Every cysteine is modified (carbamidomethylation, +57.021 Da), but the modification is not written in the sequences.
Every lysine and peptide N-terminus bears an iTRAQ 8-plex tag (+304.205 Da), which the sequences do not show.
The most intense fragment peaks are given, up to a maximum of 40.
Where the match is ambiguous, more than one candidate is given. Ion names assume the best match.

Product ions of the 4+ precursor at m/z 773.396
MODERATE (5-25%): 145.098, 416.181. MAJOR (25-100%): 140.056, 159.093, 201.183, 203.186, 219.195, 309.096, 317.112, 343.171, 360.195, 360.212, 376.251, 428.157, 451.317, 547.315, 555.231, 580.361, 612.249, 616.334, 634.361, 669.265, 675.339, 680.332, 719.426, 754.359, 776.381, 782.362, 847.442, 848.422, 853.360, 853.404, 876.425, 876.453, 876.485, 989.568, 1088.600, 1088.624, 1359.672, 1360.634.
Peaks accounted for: y3+ 360.195 | y6+ 675.339 | y7+ 776.381 | y8+ 847.442 | y14+ 1359.672 | y14++ 680.332 | b1+ 376.251 | b4+ 547.315 | b7+ 876.485 | b8+ 989.568 | b9+ 1088.624 | y3-NH3+ 343.171 | b5-H2O+ 616.334 | internal-SDGG 317.112 | imm W 159.093
Rank 1: AGGGSLEIVVAETGWPSDGGVATSLDNAR
Confidence: high
Could also be: none close
PTMs: only the fixed ones; Elemental formula: C125[13C]7H212N37[15N]O47; Calculated monoisotopic mass: 3089.5572 Da; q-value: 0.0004; Observed mass: 3089.555 Da; Stretches of unproven order: S5-E7, V10-W15, P16-V21, S24-D26, N27-R29

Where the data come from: Species: Arachis hypogaea. Sample conditions: run type: fraction series; material: shell; extract: high-pH reversed-phase peptide fraction; itraq channels: mixed treatment conditions. The digest was prepared with trypsin. The spectra were recorded on TripleTOF 5600.